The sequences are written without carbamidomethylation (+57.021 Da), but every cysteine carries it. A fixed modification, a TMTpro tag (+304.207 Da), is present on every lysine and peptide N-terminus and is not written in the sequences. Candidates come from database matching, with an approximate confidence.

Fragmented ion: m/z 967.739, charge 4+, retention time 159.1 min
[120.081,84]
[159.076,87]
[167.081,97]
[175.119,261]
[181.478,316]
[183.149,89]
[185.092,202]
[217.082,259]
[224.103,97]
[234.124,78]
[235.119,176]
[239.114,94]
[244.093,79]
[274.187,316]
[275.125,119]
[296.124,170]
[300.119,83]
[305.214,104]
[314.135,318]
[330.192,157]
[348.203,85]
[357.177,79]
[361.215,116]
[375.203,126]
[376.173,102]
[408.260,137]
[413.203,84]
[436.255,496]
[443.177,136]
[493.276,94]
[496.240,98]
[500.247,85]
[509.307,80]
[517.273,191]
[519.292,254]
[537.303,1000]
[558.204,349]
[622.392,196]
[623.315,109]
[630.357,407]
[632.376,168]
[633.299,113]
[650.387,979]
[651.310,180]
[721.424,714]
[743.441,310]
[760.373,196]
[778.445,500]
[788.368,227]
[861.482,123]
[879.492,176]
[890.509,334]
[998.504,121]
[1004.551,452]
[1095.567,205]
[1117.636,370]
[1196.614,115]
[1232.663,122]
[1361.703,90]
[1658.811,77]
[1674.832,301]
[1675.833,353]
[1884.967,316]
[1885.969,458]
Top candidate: MTIAGTTDTPTDVTHHPIPSEEDINFILNEVR
Assignment confidence: high, 99%
PTMs: only the fixed ones | Molecular formula: C162[13C]7H268N42[15N]2O57S | Theoretical neutral mass: 3866.9321 Da | Share of listed intensity explained: 86% | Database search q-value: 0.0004 | Neutral mass: 3866.927 Da | Residues the ladder does not order: T7-D8, P10-H16, P17-I18, P19-E21, N29-E30
Peak labels: 120.081: imm F; 159.076: internal GT; 167.081: internal PS-H2O; 175.119: y1; 185.092: internal PS; 217.082: internal TD; 235.119: internal HP; 239.114: internal TH; 244.093: internal NE; 274.187: y2; 275.125: internal HH; 296.124: internal DTP-H2O; 305.214: intact tag; 314.135: internal DTP; 348.203: internal HPI; 357.177: internal LNE; 375.203: internal INF; 376.173: internal THH; 408.260: a1; 413.203: internal PTDV; 436.255: b1; 443.177: internal PSEE; 500.247: y4-NH3; 509.307: a2; 517.273: y4; 519.292: b2-H2O; 537.303: b2; 558.204: internal PSEED; 622.392: a3; 630.357: y5; 632.376: b3-H2O; 650.387: b3; 651.310: internal PTDVTH; 721.424: b4; 743.441: y6; 778.445: b5; 861.482: b6-H2O; 879.492: b6; 890.509: y7; 1004.551: y8; 1095.567: b8; 1117.636: y9; 1196.614: b9; 1232.663: y10; 1361.703: y11; 1674.832: y14; 1675.833: y14 13C; 1884.967: y16; 1885.969: y16 13C

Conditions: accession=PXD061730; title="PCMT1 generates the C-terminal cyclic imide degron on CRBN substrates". Species listed for the study: Homo sapiens and Mus musculus. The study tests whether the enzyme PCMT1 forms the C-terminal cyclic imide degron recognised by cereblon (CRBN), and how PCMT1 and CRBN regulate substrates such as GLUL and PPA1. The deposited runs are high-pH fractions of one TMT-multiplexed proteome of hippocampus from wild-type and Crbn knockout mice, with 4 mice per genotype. Sample conditions: run type: fraction series; material: hippocampus; tmt channels: wild type and Crbn knockout mice (4 each); fraction: 7. Cleavage enzyme: trypsin. MS2 spectra: HCD, acquired on Orbitrap Eclipse.